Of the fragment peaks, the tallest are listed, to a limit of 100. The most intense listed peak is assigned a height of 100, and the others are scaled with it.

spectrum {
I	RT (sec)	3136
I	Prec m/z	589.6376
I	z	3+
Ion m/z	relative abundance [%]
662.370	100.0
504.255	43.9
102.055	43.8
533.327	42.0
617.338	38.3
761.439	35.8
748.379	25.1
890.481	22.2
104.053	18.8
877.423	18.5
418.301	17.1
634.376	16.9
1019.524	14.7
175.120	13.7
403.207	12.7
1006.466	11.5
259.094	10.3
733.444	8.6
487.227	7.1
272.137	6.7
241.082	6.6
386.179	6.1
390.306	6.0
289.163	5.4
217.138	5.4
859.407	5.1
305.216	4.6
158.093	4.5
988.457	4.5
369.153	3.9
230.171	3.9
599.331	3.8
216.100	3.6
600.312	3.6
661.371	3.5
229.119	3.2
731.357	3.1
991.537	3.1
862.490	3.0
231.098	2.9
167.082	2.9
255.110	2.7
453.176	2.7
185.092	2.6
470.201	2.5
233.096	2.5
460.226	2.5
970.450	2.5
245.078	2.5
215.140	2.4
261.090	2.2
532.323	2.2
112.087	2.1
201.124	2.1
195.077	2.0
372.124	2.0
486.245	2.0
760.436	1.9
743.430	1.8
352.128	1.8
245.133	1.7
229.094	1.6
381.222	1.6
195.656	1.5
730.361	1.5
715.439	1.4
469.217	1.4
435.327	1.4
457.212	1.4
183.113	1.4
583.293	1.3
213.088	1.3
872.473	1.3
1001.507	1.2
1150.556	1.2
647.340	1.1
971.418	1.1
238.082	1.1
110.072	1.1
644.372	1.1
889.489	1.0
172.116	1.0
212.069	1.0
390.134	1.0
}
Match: [TMTpro]-IDEVEEMLTNNR (confidence 99%)
PTMs: a TMTpro tag on the N-terminus
Calculated monoisotopic mass: 1765.8841 Da
Mass error: +3.9 ppm
Matched intensity: 91%
Cleavages seen: 11 of 11
Organism: Mus musculus
Ions assigned:
102.055	Imm-E
104.053	Imm-M
112.087	Imm-R-NH3
158.093	y1-NH3
175.120	y1
201.124	EV-CO internal
215.140	LT internal
216.100	TN internal
217.138	ML-CO internal
229.094	NN internal
229.119	EV internal
231.098	EE-CO internal
233.096	EM-CO internal
241.082	EE-H2O internal
245.078	DE internal
245.133	ML internal
259.094	EE internal
261.090	EM internal
272.137	y2-NH3
289.163	y2
305.216	tag ion
372.124	EEM-H2O internal
386.179	y3-NH3
390.134	EEM internal
390.306	a1
403.207	y3
418.301	b1
460.226	MLTN internal
486.245	y4-H2O
487.227	y4-NH3
504.255	y4
533.327	b2
599.331	y5-H2O
600.312	y5-NH3
617.338	y5
634.376	a3
662.370	b3
731.357	y6-NH3
733.444	a4
743.430	b4-H2O
748.379	y6
761.439	b4
859.407	y7-H2O
862.490	a5
872.473	b5-H2O
877.423	y7
890.481	b5
988.457	y8-H2O
991.537	a6
1001.507	b6-H2O
1006.466	y8
1019.524	b6
1150.556	b7

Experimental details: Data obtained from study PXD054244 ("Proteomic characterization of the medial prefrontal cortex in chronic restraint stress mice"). The material is from Mus musculus. Sample details: material: medial prefrontal cortex. The peptides result from digestion with trypsin. Recorded on Orbitrap Fusion Lumos.